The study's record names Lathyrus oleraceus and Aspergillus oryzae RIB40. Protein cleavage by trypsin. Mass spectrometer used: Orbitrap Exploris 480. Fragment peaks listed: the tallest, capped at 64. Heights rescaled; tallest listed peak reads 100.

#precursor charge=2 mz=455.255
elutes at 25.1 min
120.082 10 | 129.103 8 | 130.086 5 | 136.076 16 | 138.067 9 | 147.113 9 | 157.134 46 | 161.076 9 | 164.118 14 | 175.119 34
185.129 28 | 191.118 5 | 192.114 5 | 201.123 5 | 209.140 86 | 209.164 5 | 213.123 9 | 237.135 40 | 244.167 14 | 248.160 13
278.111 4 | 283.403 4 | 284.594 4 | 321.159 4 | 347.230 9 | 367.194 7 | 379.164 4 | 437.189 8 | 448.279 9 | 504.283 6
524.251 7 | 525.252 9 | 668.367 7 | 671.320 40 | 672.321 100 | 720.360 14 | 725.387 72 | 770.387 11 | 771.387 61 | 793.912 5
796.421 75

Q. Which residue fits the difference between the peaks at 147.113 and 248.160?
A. Subtraction gives 101.047, which matches the residue mass of threonine (T) (101.048).

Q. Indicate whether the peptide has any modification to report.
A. Negative.

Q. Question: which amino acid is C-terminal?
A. The residue is lysine (K).

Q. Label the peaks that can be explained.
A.
147.113,y1 +K
248.160,y2 +T
347.230,y3 +V
448.279,y4 +T
668.367,y6 +GY
725.387,y7 +G
796.421,y8 +A
185.129,b2 +IA
129.103,y1-H2O
130.086,y1-NH3
157.134,a2
379.164,int GGYT
136.076,immonium Y

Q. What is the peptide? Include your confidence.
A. {"IAGGYTVTK": "firm"}

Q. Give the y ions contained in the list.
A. y1, y2, y3, y4, y6, y7 and y8.

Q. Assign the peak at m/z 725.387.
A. What appears at m/z 725.387 is y7, namely the last 7 residues (GGYTVTK), charge 1+.

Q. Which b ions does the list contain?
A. b2.

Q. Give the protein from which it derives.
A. Inactive AA13 family lytic polysaccharide monooxygenase (AA13, Q2U8Y3, Aspergillus oryzae), residues 235 to 243.